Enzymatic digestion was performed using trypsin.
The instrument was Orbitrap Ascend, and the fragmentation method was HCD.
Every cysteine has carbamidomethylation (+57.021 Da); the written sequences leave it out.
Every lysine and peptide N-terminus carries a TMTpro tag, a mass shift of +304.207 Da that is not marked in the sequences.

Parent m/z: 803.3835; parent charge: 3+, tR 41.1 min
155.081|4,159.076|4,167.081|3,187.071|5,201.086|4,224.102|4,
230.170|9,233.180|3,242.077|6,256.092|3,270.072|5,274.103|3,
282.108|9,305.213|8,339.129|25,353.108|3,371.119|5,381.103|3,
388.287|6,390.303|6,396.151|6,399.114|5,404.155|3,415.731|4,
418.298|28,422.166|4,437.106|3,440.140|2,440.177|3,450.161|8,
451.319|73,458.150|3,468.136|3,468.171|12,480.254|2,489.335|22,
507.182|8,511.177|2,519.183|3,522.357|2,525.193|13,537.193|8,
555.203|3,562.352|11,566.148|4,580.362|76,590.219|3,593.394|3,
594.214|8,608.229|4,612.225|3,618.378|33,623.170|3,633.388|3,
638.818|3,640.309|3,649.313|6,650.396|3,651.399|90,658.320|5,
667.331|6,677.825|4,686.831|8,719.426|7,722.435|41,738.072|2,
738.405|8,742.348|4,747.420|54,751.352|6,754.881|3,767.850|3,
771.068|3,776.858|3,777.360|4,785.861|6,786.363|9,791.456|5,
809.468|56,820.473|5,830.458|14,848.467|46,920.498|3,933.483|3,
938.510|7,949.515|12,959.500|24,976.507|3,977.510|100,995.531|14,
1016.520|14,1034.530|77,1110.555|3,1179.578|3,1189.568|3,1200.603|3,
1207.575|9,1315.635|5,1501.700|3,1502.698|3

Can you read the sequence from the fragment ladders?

Precursor (3+) at m/z 803.3835: neutral mass 2407.129 Da.

Reading the y ions from the C-terminus, with water plus a proton (19.018) as the start:
y1 451.319: +432.301 = K(+304.21)
y2 580.362: +129.043 = E
y3 651.399: +71.037 = A
y4 722.435: +71.036 = A
y5 809.468: +87.033 = S
y6 938.510: +129.042 = E
y7 995.531: +57.021 = G
y8 1110.555: +115.024 = D
The gap from the last y ion to the whole peptide (MH+) is 1297.58, which corresponds to a gap, left open

b fragments, read from the N-terminus, starting with one proton (1.007):
b1 418.298: +417.291 = L/I with the terminal +304.21
b2 489.335: +71.037 = A
b3 618.378: +129.043 = E
b4 747.420: +129.042 = E
b5 848.467: +101.047 = T
b6 977.510: +129.043 = E
b7 1034.530: +57.020 = G

b 1034.530 plus y 1110.555 differs from the neutral mass plus two protons by 264.06 = a gap, left open

So far the sequence reads LAEETEG[264.06 Da]DGESAAEK, with masses in place of the unread parts. Mass does not tell L from I, so L stands for either.

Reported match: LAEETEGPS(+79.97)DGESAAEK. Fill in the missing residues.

Gap 264.06 -> PS(+79.97) (264.051)
Whole peptide: calculated 2407.129 Da, measured 2407.129.

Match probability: 99%
Peak identities: 155.081 internal GP | 159.076 internal SA | 187.071 internal EG | 201.086 internal AE | 256.092 internal GES-H2O | 274.103 internal GES | 305.213 whole tag | 390.303 a1 | 418.298 b1 | 437.106 internal GPS(+79.97)D | 451.319 y1 | 489.335 b2 | 562.352 y2-H2O | 566.148 internal PS(+79.97)DGE | 580.362 y2 | 618.378 b3 | 633.388 y3-H2O | 638.818 y10-H3PO4 2+ | 651.399 y3 | 667.331 y11-H3PO4 2+ | 719.426 a4 | 722.435 y4 | 747.420 b4 | 791.456 y5-H2O | 809.468 y5 | 820.473 a5 | 830.458 b5-H2O | 848.467 b5 | 920.498 y6-H2O | 938.510 y6 | 949.515 a6 | 959.500 b6-H2O | 977.510 b6 | 995.531 y7 | 1016.520 b7-H2O | 1034.530 b7 | 1110.555 y8 | 1179.578 y9-H3PO4 | 1200.603 b9-H3PO4 | 1315.635 b10-H3PO4 | 1501.700 b12-H3PO4 | 1502.698 b12-H3PO4 iso1